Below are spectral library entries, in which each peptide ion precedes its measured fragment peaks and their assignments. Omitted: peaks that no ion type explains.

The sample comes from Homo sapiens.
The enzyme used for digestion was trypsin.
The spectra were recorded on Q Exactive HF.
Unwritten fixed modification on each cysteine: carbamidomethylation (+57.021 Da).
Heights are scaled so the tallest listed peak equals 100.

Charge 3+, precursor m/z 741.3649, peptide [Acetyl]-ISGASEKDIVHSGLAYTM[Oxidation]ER
moz:102.055, ab:6, id:Imm-E;
moz:110.072, ab:66, id:Imm-H;
moz:128.107, ab:100, id:a(1);
moz:136.075, ab:4, id:Imm-Y;
moz:145.061, ab:3, id:internal SG;
moz:175.119, ab:16, id:y(1);
moz:215.139, ab:27, id:a(2);
moz:216.098, ab:4, id:internal SGA;
moz:225.100, ab:5, id:internal HS;
moz:225.123, ab:30, id:b(2)-18;
moz:243.133, ab:7, id:b(2);
moz:282.144, ab:15, id:b(3)-18;
moz:300.156, ab:13, id:b(3);
moz:304.162, ab:4, id:y(2);
moz:552.244, ab:7, id:y(4);
moz:558.778, ab:13, id:y(10)-64^2;
moz:581.293, ab:4, id:b(11)-18^2;
moz:581.778, ab:7, id:y(10)-18^2;
moz:582.262, ab:3, id:y(10)-17^2;
moz:590.776, ab:12, id:y(10)^2;
moz:651.309, ab:5, id:y(5)-64;
moz:715.303, ab:12, id:y(5);
moz:722.347, ab:17, id:y(6)-64;
moz:735.357, ab:12, id:precursor-18^3;
moz:786.351, ab:16, id:y(6);
moz:809.410, ab:5, id:y(14)-18^2;
moz:812.372, ab:12, id:b(8)-18;
moz:818.417, ab:4, id:y(14)^2;
moz:892.448, ab:18, id:y(8)-64;
moz:926.442, ab:12, id:y(16)^2;
moz:956.445, ab:17, id:y(8);
moz:958.478, ab:21, id:y(18)-64^2;
moz:979.482, ab:36, id:y(9)-64;
moz:981.466, ab:4, id:y(18)-18^2;
moz:990.471, ab:12, id:y(18)^2;
moz:1024.504, ab:17, id:b(19)^2;
moz:1025.489, ab:7, id:y(9)-18;
moz:1033.983, ab:14, id:y(19)^2;
moz:1043.492, ab:28, id:y(9);
moz:1116.536, ab:18, id:y(10)-64;
moz:1180.528, ab:19, id:y(10)
Probability: 90%